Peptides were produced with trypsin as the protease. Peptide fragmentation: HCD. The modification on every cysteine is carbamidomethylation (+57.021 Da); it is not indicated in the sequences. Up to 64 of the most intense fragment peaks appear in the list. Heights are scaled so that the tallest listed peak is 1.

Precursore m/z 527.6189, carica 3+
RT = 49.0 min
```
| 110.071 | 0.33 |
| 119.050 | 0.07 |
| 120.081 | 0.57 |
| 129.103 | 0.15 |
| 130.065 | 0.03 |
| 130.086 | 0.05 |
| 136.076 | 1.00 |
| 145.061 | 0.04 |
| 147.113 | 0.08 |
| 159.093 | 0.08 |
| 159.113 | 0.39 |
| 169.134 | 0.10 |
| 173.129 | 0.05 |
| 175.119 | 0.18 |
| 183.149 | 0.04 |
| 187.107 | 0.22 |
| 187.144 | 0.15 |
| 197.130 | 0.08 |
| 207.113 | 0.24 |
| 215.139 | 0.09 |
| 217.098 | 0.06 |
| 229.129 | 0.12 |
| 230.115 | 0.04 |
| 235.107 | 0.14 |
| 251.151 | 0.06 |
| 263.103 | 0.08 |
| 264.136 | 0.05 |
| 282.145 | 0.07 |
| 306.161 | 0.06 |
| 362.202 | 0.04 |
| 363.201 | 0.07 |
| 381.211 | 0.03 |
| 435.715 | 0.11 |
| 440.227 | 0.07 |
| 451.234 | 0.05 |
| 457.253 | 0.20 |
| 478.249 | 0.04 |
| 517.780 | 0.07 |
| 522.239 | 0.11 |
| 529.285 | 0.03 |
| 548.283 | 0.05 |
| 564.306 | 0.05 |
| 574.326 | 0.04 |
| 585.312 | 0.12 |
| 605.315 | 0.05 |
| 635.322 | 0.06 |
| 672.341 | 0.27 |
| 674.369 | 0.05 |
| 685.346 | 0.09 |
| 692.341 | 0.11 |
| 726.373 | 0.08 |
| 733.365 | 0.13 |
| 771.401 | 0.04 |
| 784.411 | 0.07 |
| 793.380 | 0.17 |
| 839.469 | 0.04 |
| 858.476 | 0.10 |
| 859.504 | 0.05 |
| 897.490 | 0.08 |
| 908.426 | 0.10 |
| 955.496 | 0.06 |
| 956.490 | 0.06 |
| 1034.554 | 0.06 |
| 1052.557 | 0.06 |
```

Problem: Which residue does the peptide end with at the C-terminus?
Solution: Arginine [R].

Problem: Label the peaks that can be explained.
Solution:
175.119  y1
457.253  y4
229.129  y4²⁺
585.312  y6
672.341  y7
771.401  y8
955.496  y10
478.249  y10²⁺
1052.557  y11
187.107  b2
440.227  y4-NH3
517.780  y11-H2O²⁺
159.113  a2
264.136  int(PPS-H2O)
282.145  int(PPS)
381.211  int(PPSV)

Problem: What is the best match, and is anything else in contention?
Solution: SVLTQPPSVSGAPGQR
Confidence in the match: very high, 99%
Lower-ranked matches: -

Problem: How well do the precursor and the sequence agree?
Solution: Calculation gives m/z 527.6179, hence an error of +1.9 ppm.

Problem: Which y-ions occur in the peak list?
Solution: y1, y4, y6, y7, y8, y10 and y11.